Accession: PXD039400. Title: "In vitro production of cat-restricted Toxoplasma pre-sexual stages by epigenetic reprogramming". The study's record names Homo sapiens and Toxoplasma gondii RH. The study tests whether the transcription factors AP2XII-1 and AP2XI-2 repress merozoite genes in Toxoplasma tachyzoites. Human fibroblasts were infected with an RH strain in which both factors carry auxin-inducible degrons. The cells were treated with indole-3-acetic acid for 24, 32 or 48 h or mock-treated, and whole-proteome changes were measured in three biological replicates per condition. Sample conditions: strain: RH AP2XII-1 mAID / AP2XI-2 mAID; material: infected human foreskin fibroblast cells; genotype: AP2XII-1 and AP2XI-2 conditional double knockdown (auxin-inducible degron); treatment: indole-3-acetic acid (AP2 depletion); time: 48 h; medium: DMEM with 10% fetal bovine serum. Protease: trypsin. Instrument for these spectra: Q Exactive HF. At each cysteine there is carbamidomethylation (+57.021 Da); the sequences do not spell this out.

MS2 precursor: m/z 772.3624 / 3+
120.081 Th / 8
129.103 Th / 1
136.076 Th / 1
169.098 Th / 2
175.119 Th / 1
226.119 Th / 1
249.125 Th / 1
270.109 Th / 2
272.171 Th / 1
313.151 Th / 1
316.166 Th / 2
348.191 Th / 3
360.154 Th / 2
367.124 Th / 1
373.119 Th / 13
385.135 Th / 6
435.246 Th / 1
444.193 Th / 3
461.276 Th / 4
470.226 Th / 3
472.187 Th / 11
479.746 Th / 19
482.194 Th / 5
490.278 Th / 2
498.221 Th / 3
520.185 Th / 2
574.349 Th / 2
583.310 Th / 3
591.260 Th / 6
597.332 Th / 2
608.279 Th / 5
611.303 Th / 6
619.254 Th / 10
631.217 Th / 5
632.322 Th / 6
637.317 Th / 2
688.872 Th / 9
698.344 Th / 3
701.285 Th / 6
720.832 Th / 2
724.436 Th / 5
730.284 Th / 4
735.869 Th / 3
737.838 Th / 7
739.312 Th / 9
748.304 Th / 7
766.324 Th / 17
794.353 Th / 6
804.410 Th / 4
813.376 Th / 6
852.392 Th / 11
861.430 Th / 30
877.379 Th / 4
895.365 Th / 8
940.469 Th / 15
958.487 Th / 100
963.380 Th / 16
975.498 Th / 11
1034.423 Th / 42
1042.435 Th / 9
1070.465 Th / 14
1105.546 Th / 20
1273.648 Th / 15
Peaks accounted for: 348.19: y3+, 461.28: y4+, 574.35: y5+, 804.41: y7+, 861.43: y8+, 958.49: y9+, 479.75: y9++, 1105.55: y10+, 1273.65: y12+, 637.32: y12++, 748.30: b6+, 895.37: b7+, 1042.44: b8+, 129.10: y1-H2O+, 940.47: y9-H2O+, 631.22: b5-H2O+, 730.28: b6-H2O+, 249.13: a2+, 169.10: internal PA, 270.11: internal PGD, 316.17: internal FPA, 373.12: internal PCD, 385.14: internal PGDD, 472.19: internal PCDV, 498.22: internal PGDDI, 520.19: internal FPCD, 611.30: internal PGDDIL, 619.25: internal PCDVF, 766.32: internal PCDVFF, 120.08: immonium F
Top hit: EFPCDVFFPAFPGDDILSNK
Probability correct: 99%
Elemental formula: C108H151N23O32S; Calculated monoisotopic mass: 2314.0616 Da; Precursor mass error: +1.6 ppm; Share of listed intensity explained: 63%; Observed mass: 2314.065 Da; Stretches of unproven order: E1-V6, P9-A10, S18-K20